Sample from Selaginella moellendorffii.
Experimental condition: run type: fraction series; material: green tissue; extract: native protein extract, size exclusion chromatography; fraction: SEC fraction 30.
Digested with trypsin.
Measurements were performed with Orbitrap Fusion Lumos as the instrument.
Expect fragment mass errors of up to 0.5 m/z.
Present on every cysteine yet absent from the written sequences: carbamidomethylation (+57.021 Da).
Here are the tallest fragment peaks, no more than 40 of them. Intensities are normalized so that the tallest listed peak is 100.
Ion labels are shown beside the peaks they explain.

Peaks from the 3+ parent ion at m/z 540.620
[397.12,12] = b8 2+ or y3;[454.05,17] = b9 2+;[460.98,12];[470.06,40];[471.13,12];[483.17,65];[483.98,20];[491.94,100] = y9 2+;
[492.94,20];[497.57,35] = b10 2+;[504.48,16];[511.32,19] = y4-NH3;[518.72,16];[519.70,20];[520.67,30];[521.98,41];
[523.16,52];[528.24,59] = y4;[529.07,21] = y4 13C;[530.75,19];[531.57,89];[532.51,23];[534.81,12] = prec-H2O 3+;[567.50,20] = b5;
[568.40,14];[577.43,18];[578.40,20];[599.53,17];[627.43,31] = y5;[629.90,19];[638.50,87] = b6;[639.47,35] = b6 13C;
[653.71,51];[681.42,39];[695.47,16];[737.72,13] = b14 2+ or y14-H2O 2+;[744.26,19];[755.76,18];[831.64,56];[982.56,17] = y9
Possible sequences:
  KPLDIAPGNSVMYSK, 0.99
Elemental formula: C72H118N18O22S
Cleavages seen: 5 of 14
Precursor neutral mass: 1618.838 Da
Order not shown by the fragments: K1-I5, P7-N9, M12-K15